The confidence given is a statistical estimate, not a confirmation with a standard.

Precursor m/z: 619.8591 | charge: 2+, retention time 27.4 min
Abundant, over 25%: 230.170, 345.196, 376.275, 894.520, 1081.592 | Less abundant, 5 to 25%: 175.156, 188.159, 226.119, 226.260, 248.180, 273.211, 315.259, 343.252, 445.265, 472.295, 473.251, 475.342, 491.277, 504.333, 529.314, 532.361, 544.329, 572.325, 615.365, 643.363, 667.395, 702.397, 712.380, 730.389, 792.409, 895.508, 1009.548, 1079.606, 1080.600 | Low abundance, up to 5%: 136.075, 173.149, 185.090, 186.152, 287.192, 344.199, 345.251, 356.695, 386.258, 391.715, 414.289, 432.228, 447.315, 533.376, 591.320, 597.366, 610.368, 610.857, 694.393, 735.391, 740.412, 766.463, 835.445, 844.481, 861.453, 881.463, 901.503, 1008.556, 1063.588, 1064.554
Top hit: [+229.1629]-N[+0.9840]GAVYGAK[+229.1629]
Confidence in the match: 99%
Mods: a TMT 6/10/11-plex tag on the N-terminus, deamidation on N1 and a TMT 6/10/11-plex tag on K8
Calculated mass: 1237.7072 Da
Share of listed intensity explained: 48%
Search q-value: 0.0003
Protein's organism: Homo sapiens
Observed mass: 1237.704 Da
Order not shown by the fragments: G2-A3
Annotated peaks:
376.28,y1
447.32,y2
504.33,y3
667.40,y4
766.46,y5
894.52,y7
345.20,b1
473.25,b3
572.33,b4
735.39,b5
792.41,b6
445.27,a3
544.33,a4
610.86,parent-H2O^2+
136.08,Imm-Y
230.17,whole tag

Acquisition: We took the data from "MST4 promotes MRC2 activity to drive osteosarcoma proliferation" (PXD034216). The biological material was derived from Homo sapiens. The protease here was trypsin. Acquired on Orbitrap Fusion with HCD.